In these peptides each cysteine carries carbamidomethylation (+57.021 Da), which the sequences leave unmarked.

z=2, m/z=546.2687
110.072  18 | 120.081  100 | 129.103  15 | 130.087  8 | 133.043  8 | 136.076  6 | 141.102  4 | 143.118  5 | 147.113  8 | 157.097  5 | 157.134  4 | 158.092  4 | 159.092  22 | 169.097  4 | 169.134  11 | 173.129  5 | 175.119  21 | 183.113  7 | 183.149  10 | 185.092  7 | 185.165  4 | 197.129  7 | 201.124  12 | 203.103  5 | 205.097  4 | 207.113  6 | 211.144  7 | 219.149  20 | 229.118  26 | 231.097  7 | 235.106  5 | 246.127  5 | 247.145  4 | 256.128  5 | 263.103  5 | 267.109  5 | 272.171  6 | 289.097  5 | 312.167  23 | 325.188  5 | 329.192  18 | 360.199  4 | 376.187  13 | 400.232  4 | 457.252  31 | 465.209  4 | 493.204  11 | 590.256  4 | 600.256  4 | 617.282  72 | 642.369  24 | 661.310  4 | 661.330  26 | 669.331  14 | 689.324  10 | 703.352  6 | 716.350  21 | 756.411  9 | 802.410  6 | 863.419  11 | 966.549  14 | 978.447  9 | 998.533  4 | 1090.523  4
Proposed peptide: LDFVCGAPGR
Confidence: 99%
Other contenders: none close
Modifications: only the fixed ones
Chemical formula: C47H74N14O14S
Matched intensity: 56%
Bond coverage: 8 of 9
Measured neutral mass: 1090.523 Da
Matched peaks: 175.119 y1; 329.192 y3; 400.232 y4; 457.252 y5; 617.282 y6; 716.350 y7; 863.419 y8; 978.447 y9; 229.118 b2; 376.187 b3; 158.092 y1-NH3; 312.167 y3-NH3; 600.256 y6-NH3; 201.124 a2; 141.102 internal AP-CO; 169.097 internal AP; 219.149 internal FV-CO; 235.106 internal DF-CO; 247.145 internal FV; 263.103 internal DF; 289.097 internal CGA; 120.081 immonium F; 133.043 immonium C(cam)

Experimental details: The study covers Spodoptera frugiperda and Trichoplusia ni. The sample: strain: Sf21; material: cells; extract: tryptic peptides, high pH reversed-phase prefractionated; method: MaxQuant Andromeda peak list, HCD FTMS. Proteolysis: trypsin. Multiply charged fragments may be listed at their singly charged m/z, since the data were charge-deconvoluted.